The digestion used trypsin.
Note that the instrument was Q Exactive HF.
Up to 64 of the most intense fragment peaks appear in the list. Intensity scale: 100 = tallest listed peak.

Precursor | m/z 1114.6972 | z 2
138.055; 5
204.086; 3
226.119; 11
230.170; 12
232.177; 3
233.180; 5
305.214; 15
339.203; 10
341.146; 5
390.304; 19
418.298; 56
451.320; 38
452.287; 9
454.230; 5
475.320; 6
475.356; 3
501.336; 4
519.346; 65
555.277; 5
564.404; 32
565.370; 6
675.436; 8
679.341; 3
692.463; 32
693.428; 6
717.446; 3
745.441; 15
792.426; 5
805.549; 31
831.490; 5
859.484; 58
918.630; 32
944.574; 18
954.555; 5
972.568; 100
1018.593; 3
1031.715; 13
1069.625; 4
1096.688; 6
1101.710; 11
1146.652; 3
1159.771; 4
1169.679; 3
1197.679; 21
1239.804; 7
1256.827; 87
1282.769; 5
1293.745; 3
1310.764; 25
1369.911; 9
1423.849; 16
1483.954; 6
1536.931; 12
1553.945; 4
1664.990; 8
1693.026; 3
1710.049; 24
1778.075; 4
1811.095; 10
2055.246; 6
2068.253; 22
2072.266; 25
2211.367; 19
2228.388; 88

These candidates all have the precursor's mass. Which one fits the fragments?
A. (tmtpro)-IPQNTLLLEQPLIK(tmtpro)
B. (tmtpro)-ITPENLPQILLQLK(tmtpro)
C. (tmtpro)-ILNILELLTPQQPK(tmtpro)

Final answer: B, (tmtpro)-ITPENLPQILLQLK(tmtpro).

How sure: 0.99
Assigned peaks: 226.119 [int. PQ] | 305.214 [intact tag] | 339.203 [int. LPQ] | 341.146 [int. PEN] | 390.304 [a1] | 418.298 [b1] | 451.320 [y1] | 452.287 [int. LPQI] | 454.230 [int. PENL] | 501.336 [b2-H2O] | 519.346 [b2] | 564.404 [y2] | 565.370 [int. PQILL] | 675.436 [y3-NH3] | 679.341 [int. PENLPQ] | 692.463 [y3] | 693.428 [int. PQILLQ] | 717.446 [a4] | 745.441 [b4] | 805.549 [y4] | 831.490 [a5] | 859.484 [b5] | 918.630 [y5] | 944.574 [a6] | 954.555 [b6-H2O] | 972.568 [b6] | 1031.715 [y6] | 1069.625 [b7] | 1159.771 [y7] | 1169.679 [a8] | 1197.679 [b8] | 1239.804 [y8-NH3] | 1256.827 [y8] | 1282.769 [a9] | 1293.745 [b9-NH3] | 1310.764 [b9] | 1369.911 [y9] | 1423.849 [b10] | 1483.954 [y10] | 1536.931 [b11] | 1664.990 [b12] | 1693.026 [y12-NH3] | 1710.049 [y12] | 1778.075 [b13] | 1811.095 [y13] | 2228.388 [prec]